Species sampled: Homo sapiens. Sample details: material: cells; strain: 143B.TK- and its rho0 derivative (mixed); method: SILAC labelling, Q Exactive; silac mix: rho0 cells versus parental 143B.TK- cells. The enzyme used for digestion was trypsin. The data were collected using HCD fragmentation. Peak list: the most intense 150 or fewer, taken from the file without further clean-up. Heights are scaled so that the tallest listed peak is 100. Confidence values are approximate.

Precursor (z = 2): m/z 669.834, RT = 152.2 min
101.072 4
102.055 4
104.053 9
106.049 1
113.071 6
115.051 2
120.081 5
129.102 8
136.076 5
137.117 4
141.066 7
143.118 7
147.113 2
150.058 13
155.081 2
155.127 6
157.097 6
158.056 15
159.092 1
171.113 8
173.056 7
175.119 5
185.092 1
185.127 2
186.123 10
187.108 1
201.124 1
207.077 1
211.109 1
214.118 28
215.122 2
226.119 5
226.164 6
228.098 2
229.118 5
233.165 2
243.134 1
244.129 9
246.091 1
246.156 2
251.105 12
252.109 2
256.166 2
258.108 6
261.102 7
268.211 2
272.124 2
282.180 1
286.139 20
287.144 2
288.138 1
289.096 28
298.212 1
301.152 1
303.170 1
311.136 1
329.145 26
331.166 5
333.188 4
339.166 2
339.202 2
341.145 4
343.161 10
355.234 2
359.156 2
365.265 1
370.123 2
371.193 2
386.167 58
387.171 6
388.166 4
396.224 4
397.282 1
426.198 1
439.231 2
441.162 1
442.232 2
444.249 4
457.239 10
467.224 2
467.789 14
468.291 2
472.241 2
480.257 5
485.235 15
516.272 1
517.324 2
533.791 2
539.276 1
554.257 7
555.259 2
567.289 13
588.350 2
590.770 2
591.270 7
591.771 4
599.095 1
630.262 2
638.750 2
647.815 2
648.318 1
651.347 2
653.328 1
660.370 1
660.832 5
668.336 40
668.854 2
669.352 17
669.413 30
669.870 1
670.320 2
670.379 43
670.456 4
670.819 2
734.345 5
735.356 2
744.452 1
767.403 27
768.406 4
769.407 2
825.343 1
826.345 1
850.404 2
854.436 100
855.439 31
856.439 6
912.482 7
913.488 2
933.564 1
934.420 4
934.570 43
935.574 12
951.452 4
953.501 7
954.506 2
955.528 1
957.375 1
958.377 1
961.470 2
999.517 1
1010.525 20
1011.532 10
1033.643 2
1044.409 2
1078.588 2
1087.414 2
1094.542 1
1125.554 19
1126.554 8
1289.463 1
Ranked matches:
#1 (+43.01)-GIDGVSVTSFSAR [99%]
Modifications: carbamylation on the N-terminus; Formula: C56H91N17O21; Bond coverage: 10 of 12; Species: Homo sapiens; Residues whose order the peaks leave open: G1-I2, V7-T8
Interpreted peaks:
  175.119 y_1
  246.156 y_2
  333.188 y_3
  480.257 y_4
  567.289 y_5
  767.403 y_7
  854.436 y_8
  953.501 y_9
  1010.525 y_10
  1125.554 y_11
  214.118 b_2
  329.145 b_3
  386.167 b_4
  485.235 b_5
  311.136 b_3-H2O
  467.224 b_5-H2O
  554.257 b_6-H2O
  653.328 b_7-H2O
  186.123 a_2
  301.152 a_3
  457.239 a_5
  660.832 precursor-H2O++
  129.102 int(GV-CO)
  157.097 int(GV)
  173.056 int(DG)
  187.108 int(VS)
  201.124 int(VT)
  226.119 int(GVS-H2O)
  229.118 int(ID)
  244.129 int(GVS)
  272.124 int(DGV)
  286.139 int(IDG)
  359.156 int(DGVS)
  120.081 imm. F
  215.122 b_2 M+1
  287.144 int(IDG) M+1
  387.171 b_4 M+1
  555.259 b_6-H2O M+1
  768.406 y_7 M+1
  769.407 y_7 M+2
  855.439 y_8 M+1
  856.439 y_8 M+2
  954.506 y_9 M+1
  1011.532 y_10 M+1
  1126.554 y_11 M+1